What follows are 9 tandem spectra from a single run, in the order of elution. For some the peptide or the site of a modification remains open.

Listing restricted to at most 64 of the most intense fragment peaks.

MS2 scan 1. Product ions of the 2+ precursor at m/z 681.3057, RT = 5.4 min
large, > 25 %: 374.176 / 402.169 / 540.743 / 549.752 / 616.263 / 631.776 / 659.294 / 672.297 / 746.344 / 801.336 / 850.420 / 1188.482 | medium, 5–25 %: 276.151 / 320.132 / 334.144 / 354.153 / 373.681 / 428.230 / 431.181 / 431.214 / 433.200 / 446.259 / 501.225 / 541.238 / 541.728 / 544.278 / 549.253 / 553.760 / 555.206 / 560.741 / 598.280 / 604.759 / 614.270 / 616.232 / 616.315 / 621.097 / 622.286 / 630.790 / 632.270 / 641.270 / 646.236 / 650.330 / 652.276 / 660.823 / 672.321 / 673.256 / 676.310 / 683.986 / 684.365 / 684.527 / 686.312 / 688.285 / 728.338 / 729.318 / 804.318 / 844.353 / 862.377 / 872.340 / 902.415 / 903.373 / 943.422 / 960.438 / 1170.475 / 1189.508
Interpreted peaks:
ion	m/z
y_6+	746.344
y_6++	373.681
y_7++ +D	431.181
y_8+ +V	960.438
y_9++ +H	549.253
y_10++ +Y	630.790
b_3+ +TYH	402.169
b_5+ +VD	616.263
b_7+ +AN	801.336
y_3-H2O+	428.230
y_6-H2O+	728.338
y_6-NH3+	729.318
y_7-NH3+	844.353
y_8-NH3+	943.422
y_9-NH3++	540.743
b_10-NH3+	1170.475
a_3+	374.176
p-H2O++	672.297
First choice: TYHVDANDRDR [60%]
Measured neutral mass: 1360.597 Da

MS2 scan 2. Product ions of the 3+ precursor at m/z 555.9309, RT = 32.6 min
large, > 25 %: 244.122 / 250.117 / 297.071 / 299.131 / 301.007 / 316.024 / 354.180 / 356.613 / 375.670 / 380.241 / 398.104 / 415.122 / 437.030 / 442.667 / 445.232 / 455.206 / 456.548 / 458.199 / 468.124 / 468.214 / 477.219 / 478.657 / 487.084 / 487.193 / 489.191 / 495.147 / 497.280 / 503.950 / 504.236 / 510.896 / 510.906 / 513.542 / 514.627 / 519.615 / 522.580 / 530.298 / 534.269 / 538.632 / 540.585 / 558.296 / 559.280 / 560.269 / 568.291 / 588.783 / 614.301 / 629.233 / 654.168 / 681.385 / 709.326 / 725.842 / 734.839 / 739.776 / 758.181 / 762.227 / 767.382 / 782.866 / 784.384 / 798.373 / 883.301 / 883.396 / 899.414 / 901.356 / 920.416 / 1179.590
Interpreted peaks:
ion	m/z
y_4+	445.232
y_5+ +N	559.280
y_7+ +HA	767.382
y_9++ +AD	477.219
y_11+ +LL	1179.590
y_14++ +PC[Carbamidomethyl]Q	782.866
b_4+	487.193
b_7+ +LLA	784.384
b_8+ +D	899.414
y_2-NH3+	244.122
y_7-NH3++	375.670
y_9-H2O++	468.214
y_13-NH3++	725.842
First choice: TPC[Carbamidomethyl]QLLADHANSPNK [35%]
Measured neutral mass: 1664.771 Da

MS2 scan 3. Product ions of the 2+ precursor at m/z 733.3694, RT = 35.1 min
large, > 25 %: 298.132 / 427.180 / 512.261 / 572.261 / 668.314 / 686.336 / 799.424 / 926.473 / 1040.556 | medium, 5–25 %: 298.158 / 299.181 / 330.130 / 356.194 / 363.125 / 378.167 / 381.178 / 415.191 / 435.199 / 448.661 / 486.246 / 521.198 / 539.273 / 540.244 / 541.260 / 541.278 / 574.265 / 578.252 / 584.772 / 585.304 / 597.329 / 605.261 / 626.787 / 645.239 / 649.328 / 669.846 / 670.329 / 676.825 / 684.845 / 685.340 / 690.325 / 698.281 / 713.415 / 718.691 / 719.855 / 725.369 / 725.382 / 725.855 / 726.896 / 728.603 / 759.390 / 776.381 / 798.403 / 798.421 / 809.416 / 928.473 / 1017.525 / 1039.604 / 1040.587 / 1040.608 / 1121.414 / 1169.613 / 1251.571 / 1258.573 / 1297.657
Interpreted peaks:
ion	m/z
y_3+ +MER	435.199
y_4+ +H	572.261
y_5+ +I	685.340
y_6+ +I	798.421
y_7+ +Q	926.473
y_10+ +EEI	1297.657
y_10++	649.328
y_11++ +A	684.845
b_3+ +PAE	298.132
b_4+ +E	427.180
b_6+ +IQ	668.314
int(AEE)	330.130
First choice: PAEEIQIIHMER [99%]
Precursor mass error: -10.4 ppm
Bond coverage: 9 of 11
Measured neutral mass: 1464.724 Da
Order not fixed by the main ion series: M10-R12

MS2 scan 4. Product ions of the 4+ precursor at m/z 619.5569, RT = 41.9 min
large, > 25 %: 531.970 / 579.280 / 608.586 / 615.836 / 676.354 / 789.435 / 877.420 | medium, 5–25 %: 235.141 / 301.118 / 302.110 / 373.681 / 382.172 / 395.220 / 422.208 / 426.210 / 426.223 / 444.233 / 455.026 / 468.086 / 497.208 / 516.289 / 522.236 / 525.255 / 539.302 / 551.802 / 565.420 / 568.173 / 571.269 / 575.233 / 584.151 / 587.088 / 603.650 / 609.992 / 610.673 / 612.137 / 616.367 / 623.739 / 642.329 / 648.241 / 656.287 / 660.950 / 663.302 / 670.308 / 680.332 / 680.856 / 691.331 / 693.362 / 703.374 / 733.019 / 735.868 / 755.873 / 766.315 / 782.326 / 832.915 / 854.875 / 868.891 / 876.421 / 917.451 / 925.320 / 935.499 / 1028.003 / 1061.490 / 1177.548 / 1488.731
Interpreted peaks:
ion	m/z
y_3+ +NHR	426.223
y_4+ +L	539.302
y_5+ +H	676.354
y_6+ +I	789.435
y_6++	395.220
y_8++ +EL	516.289
y_9++ +A	551.802
y_11++ +GA	615.836
y_13++ +Q[Ammonia-loss]E	735.868
y_18++	1028.003
b_8+	877.420
y_16-H2O++	876.421
a_2+	235.141
First choice: YVGTWVNGQQ[Ammonia-loss]EGAAELIHLNHR [30%]; else YVGTWVN[Ammonia-loss]GQQEGAAELIHLNHR [5%]
Positional isomers that this scan does not fully resolve.
Measured neutral mass: 2474.198 Da

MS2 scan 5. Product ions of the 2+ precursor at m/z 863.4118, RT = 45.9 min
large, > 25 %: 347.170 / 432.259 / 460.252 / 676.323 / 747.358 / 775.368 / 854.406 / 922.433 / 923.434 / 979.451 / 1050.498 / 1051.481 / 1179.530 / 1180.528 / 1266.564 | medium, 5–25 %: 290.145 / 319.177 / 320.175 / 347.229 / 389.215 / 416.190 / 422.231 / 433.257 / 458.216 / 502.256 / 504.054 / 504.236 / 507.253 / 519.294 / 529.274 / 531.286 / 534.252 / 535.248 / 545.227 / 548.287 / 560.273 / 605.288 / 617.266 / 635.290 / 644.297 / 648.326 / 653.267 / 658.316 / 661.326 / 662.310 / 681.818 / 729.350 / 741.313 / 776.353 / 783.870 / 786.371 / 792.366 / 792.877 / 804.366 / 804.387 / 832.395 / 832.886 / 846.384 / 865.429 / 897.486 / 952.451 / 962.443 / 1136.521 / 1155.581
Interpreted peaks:
ion	m/z
y_3+ +VTK	347.229
y_4+ +C[Carbamidomethyl]	507.253
y_6+ +T[Dehydrated]A	661.326
y_7+ +N	775.368
y_8+ +F	922.433
y_9+ +G	979.451
y_10+ +A	1050.498
y_11+ +E	1179.530
y_12+ +S	1266.564
y_15++ +FGL	792.366
b_3+ +AAF	290.145
b_4+ +G	347.170
b_5+ +L	460.252
b_7+ +SE	676.323
b_8+ +A	747.358
b_9+ +G	804.387
y_5-H2O+	560.273
y_6-NH3+	644.297
y_9-NH3+	962.443
y_13-NH3++	681.818
y_15-NH3++	783.870
b_6-H2O+	529.274
b_7-H2O+	658.316
b_8-H2O+	729.350
b_9-H2O+	786.371
a_7+	648.326
p-H2O++	854.406
int(AFGL)	389.215
int(FNT[Dehydrated]A)	416.190
y_11+ iso1	1180.528
First choice: AAFGLSEAGFNT[Dehydrated]AC[Carbamidomethyl]VTK [75%]
Measured neutral mass: 1724.809 Da

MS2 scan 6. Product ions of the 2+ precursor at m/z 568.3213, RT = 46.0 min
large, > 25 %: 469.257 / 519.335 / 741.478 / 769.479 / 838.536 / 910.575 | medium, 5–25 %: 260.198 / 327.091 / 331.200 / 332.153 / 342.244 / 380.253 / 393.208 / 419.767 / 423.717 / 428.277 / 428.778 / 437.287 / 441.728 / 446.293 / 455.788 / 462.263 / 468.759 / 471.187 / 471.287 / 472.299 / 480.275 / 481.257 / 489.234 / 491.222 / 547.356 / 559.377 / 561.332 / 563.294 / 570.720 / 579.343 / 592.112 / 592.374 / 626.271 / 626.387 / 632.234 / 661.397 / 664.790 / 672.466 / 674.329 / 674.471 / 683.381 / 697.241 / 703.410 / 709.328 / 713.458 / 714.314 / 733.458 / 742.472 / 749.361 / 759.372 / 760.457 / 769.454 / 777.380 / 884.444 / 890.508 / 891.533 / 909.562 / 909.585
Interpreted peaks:
ion	m/z
y_4+	446.293
y_5+ +L	559.377
y_6+ +I	672.466
y_8++ +PS[Phospho]	468.759
b_7+	777.380
y_4-H2O+	428.277
y_7-H3PO4+	741.478
y_8-H3PO4+	838.536
y_8-H3PO4++	419.767
y_9-H3PO4+	909.562
b_6-H3PO4+	592.374
b_7-H2O+	759.372
p-H3PO4++	519.335
int(PS[Phospho]IL)	491.222
First choice: KAPS[Phospho]ILSLVK [55%]; else KAPS[Phospho]LLSVLK [15%]; else KAPS[Phospho]ILSVLK [15%]
Measured neutral mass: 1134.628 Da

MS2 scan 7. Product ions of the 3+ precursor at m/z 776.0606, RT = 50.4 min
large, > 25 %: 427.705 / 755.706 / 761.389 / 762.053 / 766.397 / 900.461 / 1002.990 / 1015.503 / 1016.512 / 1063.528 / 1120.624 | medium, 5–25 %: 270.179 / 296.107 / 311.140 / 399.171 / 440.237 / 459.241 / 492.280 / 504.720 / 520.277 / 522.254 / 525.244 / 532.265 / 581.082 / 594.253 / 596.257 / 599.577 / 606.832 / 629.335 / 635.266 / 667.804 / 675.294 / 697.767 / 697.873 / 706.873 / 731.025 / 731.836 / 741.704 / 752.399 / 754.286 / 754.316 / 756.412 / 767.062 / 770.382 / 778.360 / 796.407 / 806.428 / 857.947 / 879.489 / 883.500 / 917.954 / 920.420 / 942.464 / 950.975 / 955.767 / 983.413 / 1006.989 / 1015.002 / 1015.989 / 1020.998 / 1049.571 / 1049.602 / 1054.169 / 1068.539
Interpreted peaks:
ion	m/z
y_4+	492.280
y_5+ +H	629.335
y_6+ +H	766.397
y_7+ +L	879.489
y_7++	440.237
y_9+ +GL	1049.602
y_10+ +A	1120.624
y_14++	806.428
y_16++ +ST	900.461
y_18++ +DN	1015.002
b_17++	917.954
y_12-NH3++	697.873
b_6-H2O+	596.257
b_19-NH3++	1016.512
a_3+	270.179
p-NH3+++	770.382
y_18++ iso1	1015.503
First choice: T[Dehydrated]TLDNSTTVQYAGLLHHLTMK [20%]; else TT[Dehydrated]LDNSTTVQYAGLLHHLTMK [20%]
Positional isomers that this scan does not fully resolve.
Measured neutral mass: 2325.160 Da

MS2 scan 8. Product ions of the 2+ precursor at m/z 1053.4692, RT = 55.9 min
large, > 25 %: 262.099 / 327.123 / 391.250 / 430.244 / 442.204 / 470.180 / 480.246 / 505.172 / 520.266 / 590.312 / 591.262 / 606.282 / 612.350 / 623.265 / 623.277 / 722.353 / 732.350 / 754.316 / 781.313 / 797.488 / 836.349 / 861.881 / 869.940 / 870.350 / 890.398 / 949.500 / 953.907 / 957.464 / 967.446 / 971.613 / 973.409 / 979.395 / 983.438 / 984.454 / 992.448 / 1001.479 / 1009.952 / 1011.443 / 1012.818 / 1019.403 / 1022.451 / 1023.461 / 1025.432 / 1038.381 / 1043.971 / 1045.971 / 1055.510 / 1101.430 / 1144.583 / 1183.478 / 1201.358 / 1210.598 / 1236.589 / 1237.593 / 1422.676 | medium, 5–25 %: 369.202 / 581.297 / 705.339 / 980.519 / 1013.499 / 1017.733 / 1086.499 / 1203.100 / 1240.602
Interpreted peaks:
ion	m/z
y_5+	581.297
y_7+ +C[Carbamidomethyl]E	870.350
y_8+ +L	983.438
b_5+	623.277
b_6+ +V	722.353
b_9+ +GEN	1022.451
b_11+ +TL	1236.589
b_4-H2O+	442.204
b_8-H2O+	890.398
b_11+ iso1	1237.593
First choice: IVC[Carbamidomethyl]SYVGENTLC[Carbamidomethyl]ESQYLA [85%]
Precursor mass error: -9.8 ppm
Bond coverage: 6 of 17
Measured neutral mass: 2104.924 Da
Order not fixed by the main ion series: I1-Y5, G7-N9, C12-E13, S14-A18

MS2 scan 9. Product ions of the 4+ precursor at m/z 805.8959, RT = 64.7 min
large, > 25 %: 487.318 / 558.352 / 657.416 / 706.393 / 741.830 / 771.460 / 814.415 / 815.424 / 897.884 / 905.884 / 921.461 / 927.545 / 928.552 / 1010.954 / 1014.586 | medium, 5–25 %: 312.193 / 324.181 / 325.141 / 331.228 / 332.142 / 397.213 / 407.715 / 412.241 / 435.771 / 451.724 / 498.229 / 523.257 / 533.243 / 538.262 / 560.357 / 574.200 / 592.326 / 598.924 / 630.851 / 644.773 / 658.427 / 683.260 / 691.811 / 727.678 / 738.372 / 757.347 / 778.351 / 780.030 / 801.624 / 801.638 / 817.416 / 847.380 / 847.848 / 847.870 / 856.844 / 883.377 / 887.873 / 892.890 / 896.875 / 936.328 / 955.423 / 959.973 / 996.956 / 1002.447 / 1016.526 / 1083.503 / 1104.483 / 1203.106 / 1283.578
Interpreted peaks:
ion	m/z
y_3+ +ALK	331.228
y_5+ +GV	487.318
y_6+ +A	558.352
y_7+ +V	657.416
y_8+ +N	771.460
y_9++ +V	435.771
y_10+ +G	927.545
y_11+ +S	1014.586
b_17++	905.884
b_19++ +PL	1010.954
y_12-NH3++	592.326
b_17-H2O++	896.875
p-NH3++++	801.638
First choice: STSC[Carbamidomethyl]HGWIIGEHGDSSVPLWSGVNVAGVALK [90%]
Precursor mass error: -7.0 ppm
Bond coverage: 10 of 30
Measured neutral mass: 3219.554 Da
Order not fixed by the main ion series: S1-V17, P18-L19, G27-V28, A29-K31

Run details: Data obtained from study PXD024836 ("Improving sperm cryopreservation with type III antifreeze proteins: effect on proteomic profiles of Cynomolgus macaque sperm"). Experimental condition: organism: Macaca fascicularis; material: sperm. The proteins had been digested by trypsin. Which instrument? timsTOF Pro.